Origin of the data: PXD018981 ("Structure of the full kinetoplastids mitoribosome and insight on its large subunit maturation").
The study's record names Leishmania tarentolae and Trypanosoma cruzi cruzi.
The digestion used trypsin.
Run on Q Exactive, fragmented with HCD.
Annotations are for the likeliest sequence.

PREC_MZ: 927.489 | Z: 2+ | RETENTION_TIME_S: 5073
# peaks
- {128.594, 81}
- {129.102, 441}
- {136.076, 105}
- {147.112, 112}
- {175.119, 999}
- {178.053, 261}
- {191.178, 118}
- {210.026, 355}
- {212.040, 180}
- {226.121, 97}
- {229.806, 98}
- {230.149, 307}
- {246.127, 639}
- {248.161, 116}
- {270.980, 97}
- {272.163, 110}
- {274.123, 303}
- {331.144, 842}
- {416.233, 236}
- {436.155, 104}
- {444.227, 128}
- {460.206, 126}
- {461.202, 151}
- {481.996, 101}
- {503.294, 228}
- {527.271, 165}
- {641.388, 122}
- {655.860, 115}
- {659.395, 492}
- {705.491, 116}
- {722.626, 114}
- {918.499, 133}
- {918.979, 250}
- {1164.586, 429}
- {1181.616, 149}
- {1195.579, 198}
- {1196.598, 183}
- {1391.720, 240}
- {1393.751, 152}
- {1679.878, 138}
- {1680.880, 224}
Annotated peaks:
136.076 imm Y
175.119 y1
230.149 internal TK
246.127 a2
274.123 b2
331.144 b3
416.233 a4
444.227 b4
503.294 y4
641.388 y5-18
659.395 y5
918.979 p-17^2
1164.586 y9-17
1181.616 y9
1195.579 b10
What it could be:
1. C(+57.02)IGITKPFYDRNTLR, very high
Modified residues: carbamidomethylation on C1
Calculated monoisotopic mass: 1852.9618 Da
Species: Leishmania tarentolae
Residues the ladder does not order: C1-I2, T5-K6, P7-D10, N12-L14